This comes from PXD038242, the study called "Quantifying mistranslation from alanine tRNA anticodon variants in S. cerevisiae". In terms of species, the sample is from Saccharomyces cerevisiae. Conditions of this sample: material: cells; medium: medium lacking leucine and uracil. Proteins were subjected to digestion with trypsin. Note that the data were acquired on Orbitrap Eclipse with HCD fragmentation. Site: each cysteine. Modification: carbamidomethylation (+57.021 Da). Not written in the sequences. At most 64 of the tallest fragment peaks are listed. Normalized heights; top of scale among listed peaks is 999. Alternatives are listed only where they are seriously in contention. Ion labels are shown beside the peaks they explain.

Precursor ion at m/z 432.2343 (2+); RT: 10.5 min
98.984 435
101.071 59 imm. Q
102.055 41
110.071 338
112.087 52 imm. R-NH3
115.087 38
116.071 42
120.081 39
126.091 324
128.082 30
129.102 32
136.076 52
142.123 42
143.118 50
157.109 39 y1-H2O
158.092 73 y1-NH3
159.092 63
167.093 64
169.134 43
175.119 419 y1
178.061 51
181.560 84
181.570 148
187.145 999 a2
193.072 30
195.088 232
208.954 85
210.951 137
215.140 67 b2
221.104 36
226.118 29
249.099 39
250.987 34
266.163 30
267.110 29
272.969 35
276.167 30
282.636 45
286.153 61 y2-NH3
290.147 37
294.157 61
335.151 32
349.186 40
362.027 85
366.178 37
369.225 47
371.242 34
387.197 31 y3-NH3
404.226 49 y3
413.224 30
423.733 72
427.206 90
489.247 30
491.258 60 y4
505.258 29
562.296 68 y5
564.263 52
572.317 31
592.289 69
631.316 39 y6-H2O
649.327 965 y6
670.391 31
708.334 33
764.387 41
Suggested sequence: TISASTQR 99%
Molecular formula: C34H62N12O14
Calculated mass: 862.4508 Da
Error: +3.7 ppm
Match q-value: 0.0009
Protein: BEM1-interacting protein 2 (BOI2, P39969)
Precursor neutral mass: 862.454 Da
Order not shown by the fragments: T1-I2, T6-Q7